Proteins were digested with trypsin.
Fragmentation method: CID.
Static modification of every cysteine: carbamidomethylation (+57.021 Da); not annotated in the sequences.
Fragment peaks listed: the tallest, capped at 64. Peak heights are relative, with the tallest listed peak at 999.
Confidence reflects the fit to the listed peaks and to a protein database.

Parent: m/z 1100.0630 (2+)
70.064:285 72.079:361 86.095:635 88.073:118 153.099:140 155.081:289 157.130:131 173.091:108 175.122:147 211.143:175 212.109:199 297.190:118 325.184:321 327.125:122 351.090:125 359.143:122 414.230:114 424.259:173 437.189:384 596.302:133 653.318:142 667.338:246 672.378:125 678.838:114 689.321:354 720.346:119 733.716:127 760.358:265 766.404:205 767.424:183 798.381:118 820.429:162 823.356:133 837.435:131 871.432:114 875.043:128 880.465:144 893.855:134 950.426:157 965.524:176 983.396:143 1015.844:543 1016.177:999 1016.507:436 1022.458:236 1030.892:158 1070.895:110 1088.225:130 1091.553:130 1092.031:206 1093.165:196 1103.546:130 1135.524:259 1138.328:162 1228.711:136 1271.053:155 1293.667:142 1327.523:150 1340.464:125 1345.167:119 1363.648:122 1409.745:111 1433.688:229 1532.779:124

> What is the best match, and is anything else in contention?
NPIVGDAVANLLDFAGNDVER (99%)

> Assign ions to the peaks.
175.12 y1+ | 689.32 y6+ | 760.36 y7+ | 1022.46 y9+ | 1135.52 y10+ | 1433.69 y13+ | 1532.78 y14+ | 325.18 b3+ | 424.26 b4+ | 596.30 b6+ | 667.34 b7+ | 766.40 b8+ | 837.44 b9+ | 820.43 b9-NH3+ | 297.19 a3+ | 1091.55 precursor-NH3++ | 70.06 immonium P | 72.08 immonium V | 86.10 immonium L/I